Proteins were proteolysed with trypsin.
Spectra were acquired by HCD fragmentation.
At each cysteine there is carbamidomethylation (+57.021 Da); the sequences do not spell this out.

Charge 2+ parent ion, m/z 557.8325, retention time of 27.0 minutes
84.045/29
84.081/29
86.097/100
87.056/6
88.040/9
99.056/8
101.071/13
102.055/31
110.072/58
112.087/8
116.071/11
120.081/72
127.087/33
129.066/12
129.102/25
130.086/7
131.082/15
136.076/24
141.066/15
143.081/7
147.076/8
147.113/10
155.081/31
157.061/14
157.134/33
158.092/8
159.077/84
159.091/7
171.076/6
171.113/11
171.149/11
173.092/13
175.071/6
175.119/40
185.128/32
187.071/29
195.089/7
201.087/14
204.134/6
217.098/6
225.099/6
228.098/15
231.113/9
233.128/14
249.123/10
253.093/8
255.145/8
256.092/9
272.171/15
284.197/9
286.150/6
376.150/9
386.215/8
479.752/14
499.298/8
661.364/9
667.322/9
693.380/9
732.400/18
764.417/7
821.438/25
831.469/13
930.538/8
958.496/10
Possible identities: {"AIVVAAQLSSR": "50%", "ALVVAAQLSSR": "50%"}
Assignments, taking the likeliest candidate: 84.045 = Q-17 immonium, 86.097 = L/I immonium, 101.071 = Q immonium, 112.087 = R-17 immonium, 157.134 = a2, 158.092 = y1-17, 175.119 = y1, 185.128 = b2, 284.197 = b3, 661.364 = y6, 732.400 = y7, 831.469 = y8, 930.538 = y9
Likely interfering peptide: DASSAEFSTPYDHGAGHINPR, 4+, precursor 558.00. Ions: 187.071 = b2, 272.171 = y2, 386.215 = y3, 499.298 = y4, 693.380 = y6, 764.417 = y7, 821.438 = y8, 958.496 = y9